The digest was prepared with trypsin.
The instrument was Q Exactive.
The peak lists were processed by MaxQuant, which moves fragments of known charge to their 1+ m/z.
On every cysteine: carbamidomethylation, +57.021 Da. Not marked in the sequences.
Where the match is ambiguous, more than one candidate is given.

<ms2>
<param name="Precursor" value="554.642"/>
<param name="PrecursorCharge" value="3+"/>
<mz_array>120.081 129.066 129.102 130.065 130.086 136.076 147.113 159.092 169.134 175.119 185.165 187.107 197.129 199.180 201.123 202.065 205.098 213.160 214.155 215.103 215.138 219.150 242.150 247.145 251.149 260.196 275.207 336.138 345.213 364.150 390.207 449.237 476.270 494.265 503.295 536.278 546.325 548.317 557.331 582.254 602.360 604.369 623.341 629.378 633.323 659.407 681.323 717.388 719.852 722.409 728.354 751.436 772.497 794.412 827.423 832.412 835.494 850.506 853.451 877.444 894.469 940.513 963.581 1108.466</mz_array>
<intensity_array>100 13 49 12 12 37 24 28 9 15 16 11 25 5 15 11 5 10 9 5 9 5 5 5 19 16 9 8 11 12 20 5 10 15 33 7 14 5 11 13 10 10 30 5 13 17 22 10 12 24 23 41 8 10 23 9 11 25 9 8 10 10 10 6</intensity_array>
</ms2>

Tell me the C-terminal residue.
Lysine [K].

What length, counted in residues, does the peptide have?
Peptide length = 15 residues.

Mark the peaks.
147.113	y1 +K
275.207	y2 +K
604.369	y5 +TDI
751.436	y6 +F
850.506	y7 +V
963.581	y8 +L
242.150	b2 +QI
129.102	y1-H2O
130.086	y1-NH3
582.254	b6-H2O
681.323	b7-H2O
794.412	b8-H2O
894.469	b9-NH3
214.155	a2
364.150	FTD internal
120.081	imm F

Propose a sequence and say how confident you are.
QIGADDVLVFTDIKK (prob. 85%); else KQIGADDVLVFTDIK (prob. 5%)